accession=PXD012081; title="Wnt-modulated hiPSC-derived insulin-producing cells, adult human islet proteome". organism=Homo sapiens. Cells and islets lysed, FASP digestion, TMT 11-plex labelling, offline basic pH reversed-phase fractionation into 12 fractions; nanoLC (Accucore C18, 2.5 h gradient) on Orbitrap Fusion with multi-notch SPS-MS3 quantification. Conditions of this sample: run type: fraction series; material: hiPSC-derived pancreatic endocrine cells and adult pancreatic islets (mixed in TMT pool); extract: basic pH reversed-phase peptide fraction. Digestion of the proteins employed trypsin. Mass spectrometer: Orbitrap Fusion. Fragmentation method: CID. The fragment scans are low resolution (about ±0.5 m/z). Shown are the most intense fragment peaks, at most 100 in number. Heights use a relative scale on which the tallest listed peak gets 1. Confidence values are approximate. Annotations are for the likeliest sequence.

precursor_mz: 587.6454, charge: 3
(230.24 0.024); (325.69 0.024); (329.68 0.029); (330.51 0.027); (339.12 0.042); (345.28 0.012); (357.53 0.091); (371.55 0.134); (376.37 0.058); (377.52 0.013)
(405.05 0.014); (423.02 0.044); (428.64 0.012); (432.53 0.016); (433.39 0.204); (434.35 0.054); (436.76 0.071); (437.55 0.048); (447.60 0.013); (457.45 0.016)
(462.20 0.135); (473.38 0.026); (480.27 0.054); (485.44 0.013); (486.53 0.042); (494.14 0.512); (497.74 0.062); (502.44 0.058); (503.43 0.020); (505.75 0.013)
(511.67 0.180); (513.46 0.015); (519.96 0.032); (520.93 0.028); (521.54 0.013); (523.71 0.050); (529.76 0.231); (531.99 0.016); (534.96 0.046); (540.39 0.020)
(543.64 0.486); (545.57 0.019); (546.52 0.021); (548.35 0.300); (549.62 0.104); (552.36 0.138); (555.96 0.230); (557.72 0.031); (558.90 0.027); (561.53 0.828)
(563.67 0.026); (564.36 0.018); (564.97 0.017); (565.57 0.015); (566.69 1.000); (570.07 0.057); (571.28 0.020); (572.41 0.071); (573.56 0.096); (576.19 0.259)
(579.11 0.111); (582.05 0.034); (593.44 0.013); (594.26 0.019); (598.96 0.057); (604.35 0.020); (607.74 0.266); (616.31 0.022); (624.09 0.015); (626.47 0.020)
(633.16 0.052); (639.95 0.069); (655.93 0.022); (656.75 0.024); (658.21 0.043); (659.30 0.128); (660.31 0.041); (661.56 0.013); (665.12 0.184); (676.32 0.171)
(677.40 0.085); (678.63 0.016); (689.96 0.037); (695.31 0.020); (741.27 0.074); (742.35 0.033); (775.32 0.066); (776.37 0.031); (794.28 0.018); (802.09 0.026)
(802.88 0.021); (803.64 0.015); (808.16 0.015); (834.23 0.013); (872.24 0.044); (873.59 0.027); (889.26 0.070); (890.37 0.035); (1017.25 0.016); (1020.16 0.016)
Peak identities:
ion	m/z
b_4++	371.55
y_1	376.37
y_1 13C	377.52
y_2	433.39
y_2 13C	434.35
b_6++	494.14
b_7++	543.64
y_3	548.35
a_3	576.19
y_8++	579.11
b_8++	607.74
y_4-NH3	659.30
y_4-NH3 13C	660.31
b_9++	665.12
y_4	676.32
y_4 13C	677.40
b_4	741.27
b_4 13C	742.35
y_5	775.32
y_5 13C	776.37
Possible peptides: {"[TMT6plex]-LNM[Oxidation]HMNVQN[Deamidated]GK[TMT6plex]": "98%"}
Mods: a TMT 6/10/11-plex tag on the N-terminus, oxidation on M3, deamidation on N9 and a TMT 6/10/11-plex tag on K11 | Monoisotopic mass: 1759.9115 Da | Mass error: +1.6 ppm | Matched intensity: 39% | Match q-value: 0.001 | From protein: Amyloid-beta precursor protein (APP, P05067) | Protein's organism: Homo sapiens | Measured neutral mass: 1759.914 Da | Residues the ladder does not order: L1-M3, M5-N6